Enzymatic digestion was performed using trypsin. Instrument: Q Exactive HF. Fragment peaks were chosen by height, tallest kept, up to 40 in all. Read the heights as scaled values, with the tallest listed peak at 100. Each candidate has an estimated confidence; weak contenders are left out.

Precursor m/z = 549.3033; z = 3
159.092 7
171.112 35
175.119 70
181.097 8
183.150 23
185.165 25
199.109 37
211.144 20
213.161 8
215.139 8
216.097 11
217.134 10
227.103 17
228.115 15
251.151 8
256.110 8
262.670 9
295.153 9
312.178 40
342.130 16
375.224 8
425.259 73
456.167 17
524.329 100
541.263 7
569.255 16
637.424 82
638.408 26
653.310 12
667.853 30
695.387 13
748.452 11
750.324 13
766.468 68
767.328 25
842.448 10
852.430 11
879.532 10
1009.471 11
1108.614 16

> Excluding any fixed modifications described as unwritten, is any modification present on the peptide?
None to report.

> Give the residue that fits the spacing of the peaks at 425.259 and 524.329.
Subtraction gives 99.070, which matches the residue mass of valine (V) (99.068).

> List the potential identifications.
LPTPEDNLEIVLHR
Reliability: 99%
Other contenders: -

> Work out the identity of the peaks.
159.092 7 unknown
171.112 35 int. PT-CO
175.119 70 y1
181.097 8 int. PT-H2O
183.150 23 a2
185.165 25 int. IV-CO
199.109 37 int. PT
211.144 20 b2
213.161 8 int. IV
215.139 8 unknown
216.097 11 unknown
217.134 10 unknown
227.103 17 int. PE
228.115 15 unknown
251.151 8 int. LH
256.110 8 unknown
262.670 9 y4 2+
295.153 9 y2-NH3
312.178 40 y2
342.130 16 int. PED
375.224 8 y6-NH3 2+
425.259 73 y3
456.167 17 unknown
524.329 100 y4
541.263 7 unknown
569.255 16 int. PEDNL
637.424 82 y5
638.408 26 unknown
653.310 12 b6
667.853 30 y11 2+
695.387 13 unknown
748.452 11 y6-H2O
750.324 13 b7-NH3
766.468 68 y6
767.328 25 unknown
842.448 10 unknown
852.430 11 unknown
879.532 10 y7
1009.471 11 b9
1108.614 16 y9

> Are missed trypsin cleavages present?
No, none.

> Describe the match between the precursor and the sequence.
Computed m/z 549.3018, giving +2.8 ppm error.

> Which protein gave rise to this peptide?
Glycodelin (PAEP, P09466), residues 65 to 78.

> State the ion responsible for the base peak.
The peak at m/z 524.329 is the ion y4, which here means the last 4 residues (VLHR), charge 1+.